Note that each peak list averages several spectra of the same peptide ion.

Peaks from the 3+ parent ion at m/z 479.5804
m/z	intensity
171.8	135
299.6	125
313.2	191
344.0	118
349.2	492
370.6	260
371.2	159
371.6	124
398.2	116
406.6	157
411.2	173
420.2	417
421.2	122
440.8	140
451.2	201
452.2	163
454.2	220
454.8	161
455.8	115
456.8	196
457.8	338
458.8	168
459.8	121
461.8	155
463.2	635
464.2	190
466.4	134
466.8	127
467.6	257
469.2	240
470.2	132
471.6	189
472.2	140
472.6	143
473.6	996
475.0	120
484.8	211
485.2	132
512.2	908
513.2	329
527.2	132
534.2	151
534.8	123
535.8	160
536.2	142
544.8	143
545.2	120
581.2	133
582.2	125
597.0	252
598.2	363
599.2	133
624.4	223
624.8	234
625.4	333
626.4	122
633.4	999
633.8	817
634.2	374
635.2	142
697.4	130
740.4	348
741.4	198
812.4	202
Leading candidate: GNPTVEVDLYTTK
Assignment confidence: firm
PTMs: none
Formula: C63H101N15O23
Monoisotopic mass: 1435.7195 Da
Intensity explained: 52%
Stretches of unproven order: G1-N2, P3-T4, T11-K13
Ion assignments: y3 (349.2), y4 (512.2), y5 (625.4), y6 (740.4), y6^2+ (370.6), y7^2+ (420.2), y8^2+ (484.8), y9^2+ (534.2), y11^2+ (633.4), b5 (469.2), b6 (598.2), b6^2+ (299.6), b7 (697.4), b8 (812.4), b8^2+ (406.6), b9^2+ (463.2), b10^2+ (544.8), b5-H2O (451.2), precursor-H2O^3+ (473.6), y4 iso1 (513.2), b6 iso1 (599.2), y5 iso1 (626.4), y6 iso1 (741.4)

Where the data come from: The material is from Danio rerio. Fragmentation | CID. Expect fragment mass errors of up to 0.5 m/z.